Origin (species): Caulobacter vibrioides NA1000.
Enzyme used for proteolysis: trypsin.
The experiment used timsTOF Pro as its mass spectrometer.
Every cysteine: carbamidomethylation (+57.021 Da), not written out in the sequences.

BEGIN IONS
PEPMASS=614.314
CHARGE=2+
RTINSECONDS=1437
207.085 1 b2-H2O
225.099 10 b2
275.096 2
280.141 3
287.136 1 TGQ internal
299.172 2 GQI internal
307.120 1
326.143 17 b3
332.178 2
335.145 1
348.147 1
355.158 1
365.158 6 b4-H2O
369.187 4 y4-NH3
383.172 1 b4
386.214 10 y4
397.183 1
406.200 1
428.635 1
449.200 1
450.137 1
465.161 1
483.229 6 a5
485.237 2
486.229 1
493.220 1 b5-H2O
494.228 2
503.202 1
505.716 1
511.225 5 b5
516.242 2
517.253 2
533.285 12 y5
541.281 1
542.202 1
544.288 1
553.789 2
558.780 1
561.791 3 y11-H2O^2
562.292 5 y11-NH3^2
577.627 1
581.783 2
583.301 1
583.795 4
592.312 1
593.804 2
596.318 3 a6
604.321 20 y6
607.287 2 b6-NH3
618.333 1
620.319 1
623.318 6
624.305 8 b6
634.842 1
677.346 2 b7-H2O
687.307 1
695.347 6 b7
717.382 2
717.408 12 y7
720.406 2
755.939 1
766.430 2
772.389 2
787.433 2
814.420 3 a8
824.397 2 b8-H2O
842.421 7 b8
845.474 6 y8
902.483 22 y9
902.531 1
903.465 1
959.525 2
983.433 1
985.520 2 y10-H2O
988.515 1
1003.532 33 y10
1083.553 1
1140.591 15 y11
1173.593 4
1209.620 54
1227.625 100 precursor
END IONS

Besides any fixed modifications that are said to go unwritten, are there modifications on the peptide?
No, none.

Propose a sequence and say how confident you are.
SHTGQIAFPGGR 99%

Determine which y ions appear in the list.
y4, y5, y6, y7, y8, y9, y10 and y11.

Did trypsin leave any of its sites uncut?
None were missed.

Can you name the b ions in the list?
b2, b3, b4, b5, b6, b7 and b8.